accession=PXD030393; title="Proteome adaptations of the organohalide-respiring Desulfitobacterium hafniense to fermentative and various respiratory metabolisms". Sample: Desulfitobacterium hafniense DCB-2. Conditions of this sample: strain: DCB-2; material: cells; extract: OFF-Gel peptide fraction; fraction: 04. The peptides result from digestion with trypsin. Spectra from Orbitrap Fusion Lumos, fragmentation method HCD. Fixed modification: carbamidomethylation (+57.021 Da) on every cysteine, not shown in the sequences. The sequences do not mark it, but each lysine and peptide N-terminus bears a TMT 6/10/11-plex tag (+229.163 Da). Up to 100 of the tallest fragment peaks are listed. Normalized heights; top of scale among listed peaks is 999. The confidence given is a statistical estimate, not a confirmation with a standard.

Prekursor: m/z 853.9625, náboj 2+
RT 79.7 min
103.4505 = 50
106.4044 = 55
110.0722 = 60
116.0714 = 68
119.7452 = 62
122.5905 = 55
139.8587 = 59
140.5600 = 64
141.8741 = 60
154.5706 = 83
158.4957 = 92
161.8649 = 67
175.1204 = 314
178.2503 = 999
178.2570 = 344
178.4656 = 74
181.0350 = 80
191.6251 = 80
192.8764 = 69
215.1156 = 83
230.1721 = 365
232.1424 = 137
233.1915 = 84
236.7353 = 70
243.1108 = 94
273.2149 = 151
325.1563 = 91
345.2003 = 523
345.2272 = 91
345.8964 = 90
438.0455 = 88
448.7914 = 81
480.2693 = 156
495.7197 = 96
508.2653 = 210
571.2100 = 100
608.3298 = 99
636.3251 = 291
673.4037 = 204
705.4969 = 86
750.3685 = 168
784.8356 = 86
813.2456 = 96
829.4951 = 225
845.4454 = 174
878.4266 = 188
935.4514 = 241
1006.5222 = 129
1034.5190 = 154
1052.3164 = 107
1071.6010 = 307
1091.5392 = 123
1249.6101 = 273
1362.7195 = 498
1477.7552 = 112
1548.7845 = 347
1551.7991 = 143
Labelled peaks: 175.1204 = y1 +R; 232.1424 = y2 +G; 345.2272 = y3 +L; 673.4037 = y7; 829.4951 = y9 +GV; 1071.6010 = y11 +NQ; 1362.7195 = y13 +YQ; 345.2003 = b1 +D; 508.2653 = b2 +Y; 636.3251 = b3 +Q; 750.3685 = b4 +N; 878.4266 = b5 +Q; 935.4514 = b6 +G; 1034.5190 = b7 +V; 1091.5392 = b8 +G; 1249.6101 = b10 +SA; 215.1156 = y2-17; 480.2693 = a2; 608.3298 = a3; 1006.5222 = a7; 845.4454 = precursor-17(2+); 243.1108 = QN internal; 230.1721 = tag ion
Peptide: DYQNQGVGSALLGR
Assignment confidence: confident, 99%
Chemical formula: C70[13C]4H120N21[15N]O24
Monoisotopic mass: 1705.8950 Da
Error: +9.0 ppm
Explained intensity: 54%
Source protein: GCN5-related N-acetyltransferase (Dhaf_1377, B8G2B5)
Protein positions: 94-107
Neutral mass: 1705.910 Da
Residues the ladder does not order: S9-A10